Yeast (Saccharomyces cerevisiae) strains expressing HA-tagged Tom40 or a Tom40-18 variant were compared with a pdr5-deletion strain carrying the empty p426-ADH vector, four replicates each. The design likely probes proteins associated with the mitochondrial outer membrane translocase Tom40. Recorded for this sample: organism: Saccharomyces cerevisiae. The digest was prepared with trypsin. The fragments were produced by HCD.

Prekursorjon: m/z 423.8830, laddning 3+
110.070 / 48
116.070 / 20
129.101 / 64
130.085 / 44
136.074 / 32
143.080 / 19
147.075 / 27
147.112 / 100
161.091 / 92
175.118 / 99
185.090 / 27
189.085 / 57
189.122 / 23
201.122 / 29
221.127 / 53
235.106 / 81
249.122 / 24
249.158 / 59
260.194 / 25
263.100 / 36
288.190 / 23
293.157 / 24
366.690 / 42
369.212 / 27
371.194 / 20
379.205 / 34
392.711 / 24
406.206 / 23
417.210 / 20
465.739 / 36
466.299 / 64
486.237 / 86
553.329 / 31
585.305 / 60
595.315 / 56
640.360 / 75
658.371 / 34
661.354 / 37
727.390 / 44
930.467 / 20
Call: TTHPTHGLSYR
Chance of being right: 99%
Molecular formula: C55H84N18O17 | Bonds covered: 5 of 10 | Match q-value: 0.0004 | Order not shown by the fragments: T1-H3, G7-Y10
Annotation: 175.118 y1; 595.315 y5; 110.070 imm. H; 366.690 y6^2; 465.739 y8^2; 136.074 imm. Y; 185.090 b2-H2O; 930.467 y8; 417.210 y7^2